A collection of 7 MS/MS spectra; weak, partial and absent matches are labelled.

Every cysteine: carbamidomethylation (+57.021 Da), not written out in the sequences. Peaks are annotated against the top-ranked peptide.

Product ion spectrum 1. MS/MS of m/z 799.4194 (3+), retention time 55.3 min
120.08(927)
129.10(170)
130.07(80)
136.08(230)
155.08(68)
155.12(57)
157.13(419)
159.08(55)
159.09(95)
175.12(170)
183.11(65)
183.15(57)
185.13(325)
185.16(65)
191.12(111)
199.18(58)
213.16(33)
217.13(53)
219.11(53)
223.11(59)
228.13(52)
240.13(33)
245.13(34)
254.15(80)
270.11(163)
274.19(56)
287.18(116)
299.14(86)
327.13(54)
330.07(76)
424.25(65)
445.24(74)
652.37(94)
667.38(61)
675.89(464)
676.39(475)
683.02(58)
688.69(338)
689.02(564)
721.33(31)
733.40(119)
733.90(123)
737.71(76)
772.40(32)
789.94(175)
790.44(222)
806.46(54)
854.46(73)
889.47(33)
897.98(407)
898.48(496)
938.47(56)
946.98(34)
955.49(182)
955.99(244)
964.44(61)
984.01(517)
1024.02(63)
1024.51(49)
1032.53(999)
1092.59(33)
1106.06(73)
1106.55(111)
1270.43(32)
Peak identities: 676.39 (y11²⁺), 733.90 (y12²⁺ +D), 790.44 (y13²⁺ +I), 898.48 (y15²⁺ +SE), 955.99 (y16²⁺ +D), 689.02 (y18³⁺ +PG), 1106.55 (y19²⁺ +F), 185.13 (b2 +AL), 159.08 (y2-H2O), 667.38 (y11-H2O²⁺), 889.47 (y15-H2O²⁺), 946.98 (y16-H2O²⁺), 1024.02 (y18-H2O²⁺), 1024.51 (y18-NH3²⁺), 157.13 (a2), 120.08 (F immonium)
Candidate: ALFPGDSEIDQLFRIFRTLGT (confidence 0.90)
Matched intensity: 40% | Backbone bonds with an ion: 7 of 20 | Order not shown by the fragments: A1-L2, P4-G5, S7-E8, Q11-T21

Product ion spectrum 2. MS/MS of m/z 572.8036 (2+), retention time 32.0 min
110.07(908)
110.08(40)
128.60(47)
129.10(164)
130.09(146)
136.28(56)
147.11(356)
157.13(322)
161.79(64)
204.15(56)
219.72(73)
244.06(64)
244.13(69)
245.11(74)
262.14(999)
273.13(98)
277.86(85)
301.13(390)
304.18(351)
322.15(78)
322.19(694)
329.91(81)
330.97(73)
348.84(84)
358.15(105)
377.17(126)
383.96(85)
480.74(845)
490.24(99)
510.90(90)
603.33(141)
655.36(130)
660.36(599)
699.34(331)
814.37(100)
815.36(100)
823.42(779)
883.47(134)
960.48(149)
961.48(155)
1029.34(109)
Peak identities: 147.11 (y1 +K), 262.14 (y2 +D), 377.17 (y3 +D), 490.24 (y4 +L), 603.33 (y5 +I), 660.36 (y6 +G), 823.42 (y7 +Y), 960.48 (y8 +H), 480.74 (y8²⁺), 322.19 (b3 +AIH), 655.36 (b6 +YGI), 883.47 (b8 +LD), 129.10 (y1-H2O), 130.09 (y1-NH3), 244.13 (y2-H2O), 245.11 (y2-NH3), 304.18 (b3-H2O), 157.13 (a2), 273.13 (int. HY-CO), 301.13 (int. HY), 358.15 (int. HYG), 110.07 (H immonium), 961.48 (y8+i)
Candidate: AIHYGILDDK (confidence 0.99)
Matched intensity: 83% | Backbone bonds with an ion: 8 of 9 | Order not shown by the fragments: A1-I2

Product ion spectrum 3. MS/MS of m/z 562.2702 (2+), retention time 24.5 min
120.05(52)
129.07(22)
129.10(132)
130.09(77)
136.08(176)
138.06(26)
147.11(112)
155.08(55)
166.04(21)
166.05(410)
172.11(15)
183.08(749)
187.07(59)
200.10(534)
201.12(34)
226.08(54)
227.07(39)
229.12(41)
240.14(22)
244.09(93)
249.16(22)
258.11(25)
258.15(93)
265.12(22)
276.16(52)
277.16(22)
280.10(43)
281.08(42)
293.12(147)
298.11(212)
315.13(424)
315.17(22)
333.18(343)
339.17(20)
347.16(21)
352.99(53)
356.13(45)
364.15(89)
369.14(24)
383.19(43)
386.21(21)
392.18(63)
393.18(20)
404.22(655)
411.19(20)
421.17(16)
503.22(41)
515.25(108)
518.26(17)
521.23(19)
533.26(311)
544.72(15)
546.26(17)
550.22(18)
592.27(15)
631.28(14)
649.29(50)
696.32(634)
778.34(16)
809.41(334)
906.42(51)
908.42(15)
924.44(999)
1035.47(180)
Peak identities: 147.11 (y1 +K), 276.16 (y2 +E), 333.18 (y3 +G), 404.22 (y4 +A), 533.26 (y5 +E), 696.32 (y6 +Y), 809.41 (y7 +L), 924.44 (y8 +D), 200.10 (b2 +AQ), 315.13 (b3 +D), 129.10 (y1-H2O), 130.09 (y1-NH3), 258.15 (y2-H2O), 315.17 (y3-H2O), 386.21 (y4-H2O), 515.25 (y5-H2O), 906.42 (y8-H2O), 1035.47 (y9-NH3), 183.08 (b2-NH3), 298.11 (b3-NH3), 411.19 (b4-NH3), 172.11 (a2), 129.07 (int. AG), 187.07 (int. GE), 201.12 (int. DL-CO), 229.12 (int. DL), 244.09 (int. QD), 249.16 (int. LY-CO), 258.11 (int. EAG), 265.12 (int. YE-CO), 277.16 (int. LY), 293.12 (int. YE), 364.15 (int. YEA), 392.18 (int. DLY), 421.17 (int. YEAG), 521.23 (int. DLYE), 136.08 (Y immonium)
Candidate: AQDLYEAGEK (confidence 0.99)
Matched intensity: 85% | Backbone bonds with an ion: 8 of 9 | Order not shown by the fragments: A1-Q2

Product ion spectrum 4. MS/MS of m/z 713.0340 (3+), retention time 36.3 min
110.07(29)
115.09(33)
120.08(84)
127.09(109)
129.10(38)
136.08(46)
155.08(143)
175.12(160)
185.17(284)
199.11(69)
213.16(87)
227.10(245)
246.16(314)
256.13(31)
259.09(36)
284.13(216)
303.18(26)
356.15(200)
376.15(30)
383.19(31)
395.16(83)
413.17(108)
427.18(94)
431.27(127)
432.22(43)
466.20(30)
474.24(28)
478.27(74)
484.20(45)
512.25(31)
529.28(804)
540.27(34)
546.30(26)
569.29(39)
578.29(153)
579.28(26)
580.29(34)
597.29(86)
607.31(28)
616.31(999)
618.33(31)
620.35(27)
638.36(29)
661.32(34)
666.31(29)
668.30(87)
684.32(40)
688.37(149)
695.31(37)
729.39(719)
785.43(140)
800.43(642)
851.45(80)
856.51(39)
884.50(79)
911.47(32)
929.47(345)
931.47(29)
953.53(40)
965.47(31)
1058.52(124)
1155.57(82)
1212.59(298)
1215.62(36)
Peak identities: 175.12 (y1 +R), 246.16 (y2 +A), 432.22 (y4 +GE), 529.28 (y5 +P), 616.31 (y6 +S), 729.39 (y7 +L), 800.43 (y8 +A), 929.47 (y9 +E), 1058.52 (y10 +E), 1155.57 (y11 +P), 578.29 (y11²⁺), 1212.59 (y12 +G), 512.25 (y5-NH3), 911.47 (y9-H2O), 127.09 (int. GP-CO), 155.08 (int. GP), 185.17 (int. LV-CO), 199.11 (int. PE-CO), 213.16 (int. LV), 227.10 (int. PE), 259.09 (int. EE), 284.13 (int. GPE), 356.15 (int. PEE), 383.19 (int. VGPE), 413.17 (int. GPEE), 427.18 (int. PEEA), 540.27 (int. PEEAL), 110.07 (H immonium), 120.08 (F immonium)
Candidate: [Carbamyl]-HFSAVKLVGPEEALSPGEAR (confidence 0.90)
Matched intensity: 79% | Backbone bonds with an ion: 11 of 19 | Order not shown by the fragments: H1-V8, G17-E18

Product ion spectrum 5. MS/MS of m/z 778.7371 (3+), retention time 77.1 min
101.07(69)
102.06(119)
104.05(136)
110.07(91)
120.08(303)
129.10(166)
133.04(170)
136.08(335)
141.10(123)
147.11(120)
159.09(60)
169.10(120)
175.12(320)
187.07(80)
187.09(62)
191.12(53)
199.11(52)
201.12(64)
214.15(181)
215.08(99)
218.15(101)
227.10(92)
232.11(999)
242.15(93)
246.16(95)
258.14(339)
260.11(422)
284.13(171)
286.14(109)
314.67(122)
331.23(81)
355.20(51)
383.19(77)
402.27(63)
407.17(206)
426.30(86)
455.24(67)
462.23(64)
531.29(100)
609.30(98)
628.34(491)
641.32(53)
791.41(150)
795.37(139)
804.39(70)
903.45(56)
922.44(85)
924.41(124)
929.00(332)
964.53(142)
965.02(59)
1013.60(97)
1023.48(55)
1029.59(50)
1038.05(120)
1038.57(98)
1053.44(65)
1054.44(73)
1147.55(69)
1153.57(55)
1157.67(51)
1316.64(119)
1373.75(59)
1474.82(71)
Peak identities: 147.11 (y1 +K), 218.15 (y2 +A), 331.23 (y3 +L), 402.27 (y4 +A), 1029.59 (y10), 1157.67 (y11 +K), 1373.75 (y13 +SE), 1474.82 (y14 +T), 929.00 (y18²⁺), 964.53 (y19²⁺ +A), 1038.05 (y20²⁺ +F), 260.11 (b2 +CV), 407.17 (b3 +F), 129.10 (y1-H2O), 201.12 (y2-NH3), 133.04 (a1), 232.11 (a2), 284.13 (int. PAD), 286.14 (int. ADV), 383.19 (int. PADV), 101.07 (Q immonium), 102.06 (E immonium), 120.08 (F immonium)
Candidate: CVFAPADVTSEKDVQTALALAK (confidence 0.99)
Matched intensity: 46% | Backbone bonds with an ion: 11 of 21 | Order not shown by the fragments: C1-V2, P5-V8, S10-E11, D13-L18

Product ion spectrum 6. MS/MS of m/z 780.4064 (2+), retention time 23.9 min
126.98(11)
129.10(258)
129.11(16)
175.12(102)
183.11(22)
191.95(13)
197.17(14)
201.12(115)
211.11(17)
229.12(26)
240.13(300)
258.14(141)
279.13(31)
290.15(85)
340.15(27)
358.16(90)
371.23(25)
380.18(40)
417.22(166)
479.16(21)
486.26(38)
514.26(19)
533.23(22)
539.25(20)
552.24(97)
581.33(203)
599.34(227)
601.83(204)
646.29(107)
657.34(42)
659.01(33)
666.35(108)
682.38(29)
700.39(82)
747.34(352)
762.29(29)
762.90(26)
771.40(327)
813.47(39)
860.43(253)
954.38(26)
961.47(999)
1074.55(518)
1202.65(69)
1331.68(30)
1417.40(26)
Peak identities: 175.12 (y1 +R), 417.22 (y3 +QN), 646.29 (y5 +ND), 747.34 (y6 +T), 860.43 (y7 +I), 961.47 (y8 +T), 1074.55 (y9 +I), 1202.65 (y10 +K), 601.83 (y10²⁺), 486.26 (b4), 599.34 (b5 +I), 700.39 (b6 +T), 813.47 (b7 +I), 581.33 (b5-H2O), 682.38 (b6-H2O), 771.40 (precursor-H2O²⁺)
Candidate: N[Deamidated]KNKITITNDQNR (confidence 0.80); else NKN[Deamidated]KITITNDQNR (confidence 0.10)

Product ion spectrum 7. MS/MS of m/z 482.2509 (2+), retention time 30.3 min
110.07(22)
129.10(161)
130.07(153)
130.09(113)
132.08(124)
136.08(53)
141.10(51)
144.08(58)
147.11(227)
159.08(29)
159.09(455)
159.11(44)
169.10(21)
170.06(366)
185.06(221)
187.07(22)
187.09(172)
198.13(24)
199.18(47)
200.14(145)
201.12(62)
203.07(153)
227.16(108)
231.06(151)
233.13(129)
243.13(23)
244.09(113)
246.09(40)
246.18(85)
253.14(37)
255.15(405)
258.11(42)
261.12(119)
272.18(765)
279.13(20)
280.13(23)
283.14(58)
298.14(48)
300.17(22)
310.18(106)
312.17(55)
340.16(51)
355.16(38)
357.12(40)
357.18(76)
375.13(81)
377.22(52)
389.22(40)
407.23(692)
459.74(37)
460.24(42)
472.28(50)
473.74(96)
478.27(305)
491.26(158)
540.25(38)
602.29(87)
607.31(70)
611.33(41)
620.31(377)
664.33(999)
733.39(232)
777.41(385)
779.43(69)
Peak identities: 147.11 (y1 +K), 310.18 (y2 +Y), 407.23 (y3 +P), 478.27 (y4 +A), 607.31 (y5 +E), 664.33 (y6 +G), 777.41 (y7 +I), 300.17 (b2 +WI), 129.10 (y1-H2O), 130.09 (y1-NH3), 389.22 (y3-H2O), 272.18 (a2), 473.74 (precursor-NH3²⁺), 141.10 (int. AP-CO), 169.10 (int. AP), 187.07 (int. GE), 233.13 (int. PY-CO), 258.11 (int. GEA), 261.12 (int. PY), 280.13 (int. EAP-H2O), 298.14 (int. EAP), 355.16 (int. GEAP), 136.08 (Y immonium), 159.09 (W immonium)
Candidate: WIGEAPYK (confidence 0.99)
Matched intensity: 55% | Backbone bonds with an ion: 7 of 7 | Order not shown by the fragments: none

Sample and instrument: The biological material was derived from Homo sapiens. Fragmentation was done with HCD.